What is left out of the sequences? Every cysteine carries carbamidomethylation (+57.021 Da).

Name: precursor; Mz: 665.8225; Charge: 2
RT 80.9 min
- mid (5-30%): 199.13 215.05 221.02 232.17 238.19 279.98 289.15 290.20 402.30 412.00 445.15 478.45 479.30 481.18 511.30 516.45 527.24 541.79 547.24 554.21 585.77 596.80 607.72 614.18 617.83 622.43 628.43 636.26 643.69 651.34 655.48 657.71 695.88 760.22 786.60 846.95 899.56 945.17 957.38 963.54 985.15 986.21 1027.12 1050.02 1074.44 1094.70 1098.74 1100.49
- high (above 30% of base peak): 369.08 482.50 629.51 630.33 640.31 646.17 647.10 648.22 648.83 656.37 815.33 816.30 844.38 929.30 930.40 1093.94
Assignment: ACGLNFADLMGR(+6)
Reliability: high
Other possibilities: none
Mods: a heavy SILAC label on R12
Theoretical neutral mass: 1329.6265 Da
Precursor error: +3.0 ppm
Matched intensity: 27%
Backbone bonds with an ion: 7 of 11
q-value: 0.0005
Species: Mus musculus
Peak identities: 232.17 b2; 238.19 y2; 289.15 b3; 369.08 y3; 402.30 b4; 482.50 y4; 516.45 b5; 651.34 y6-NH3; 656.37 parent-H2O 2+; 815.33 y7; 929.30 y8; 930.40 y8 isotope

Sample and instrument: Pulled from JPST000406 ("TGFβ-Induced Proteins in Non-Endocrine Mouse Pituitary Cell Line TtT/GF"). This sample is of Mus musculus origin. The sample: strain: TtT/GF; material: cultured cells; silac mix: vehicle (light) and SB431542 TGFβ receptor I inhibitor (heavy); fraction: fraction 10. Digested with trypsin. Acquired on LTQ Orbitrap. Expect fragment mass errors of up to 0.5 m/z.